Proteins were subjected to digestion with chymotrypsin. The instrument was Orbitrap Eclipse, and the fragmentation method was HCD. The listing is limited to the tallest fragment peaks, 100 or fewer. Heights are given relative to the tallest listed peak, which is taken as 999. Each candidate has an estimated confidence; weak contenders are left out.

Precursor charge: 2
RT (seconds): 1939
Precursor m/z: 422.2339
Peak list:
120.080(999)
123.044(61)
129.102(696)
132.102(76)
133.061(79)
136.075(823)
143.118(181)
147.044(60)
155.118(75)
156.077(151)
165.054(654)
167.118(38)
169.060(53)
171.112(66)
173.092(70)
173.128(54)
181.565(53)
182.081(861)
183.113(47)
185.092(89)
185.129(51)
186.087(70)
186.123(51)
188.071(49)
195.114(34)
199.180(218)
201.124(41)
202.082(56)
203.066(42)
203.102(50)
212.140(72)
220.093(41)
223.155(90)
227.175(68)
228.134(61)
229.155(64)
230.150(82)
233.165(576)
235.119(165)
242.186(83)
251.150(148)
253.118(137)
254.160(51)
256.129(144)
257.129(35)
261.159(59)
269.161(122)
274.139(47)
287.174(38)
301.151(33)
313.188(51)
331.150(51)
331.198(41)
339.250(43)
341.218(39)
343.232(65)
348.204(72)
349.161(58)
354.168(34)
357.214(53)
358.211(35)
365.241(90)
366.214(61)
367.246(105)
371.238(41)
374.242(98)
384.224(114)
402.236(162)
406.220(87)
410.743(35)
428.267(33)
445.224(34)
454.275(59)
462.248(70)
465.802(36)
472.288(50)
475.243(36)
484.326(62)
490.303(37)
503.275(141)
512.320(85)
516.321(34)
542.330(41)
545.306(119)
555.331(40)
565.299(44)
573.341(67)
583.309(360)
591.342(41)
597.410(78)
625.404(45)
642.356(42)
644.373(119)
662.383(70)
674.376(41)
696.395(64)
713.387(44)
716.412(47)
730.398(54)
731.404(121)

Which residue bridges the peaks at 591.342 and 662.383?
The residue matching the gap of 71.041 is alanine (A), residue mass 71.037.

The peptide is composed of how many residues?
Number of residues: 7.

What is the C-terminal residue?
It is tyrosine (Y).

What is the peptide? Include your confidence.
FIKTTAY
Conf.: 0.99
Alternatives: nothing close

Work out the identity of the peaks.
- y(1), 182.081
- y(2), 253.118
- y(3), 354.168
- y(5), 583.309
- y(6), 696.395
- b(2), 261.159
- b(4), 490.303
- b(5), 591.342
- b(6), 662.383
- y(5)-18, 565.299
- b(3)-18, 371.238
- b(4)-18, 472.288
- b(5)-18, 573.341
- b(5)-18^2, 287.174
- b(6)-18, 644.373
- a(2), 233.165
- internal TTA-18, 256.129
- internal TTA, 274.139
- internal KTT-18, 313.188
- internal KTT, 331.198
- internal IKT, 343.232
- internal KTTA, 402.236
- imm. F, 120.080
- imm. Y, 136.075

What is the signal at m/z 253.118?
The signal at m/z 253.118 is annotated y(2): the last 2 residues (AY), charge 1+.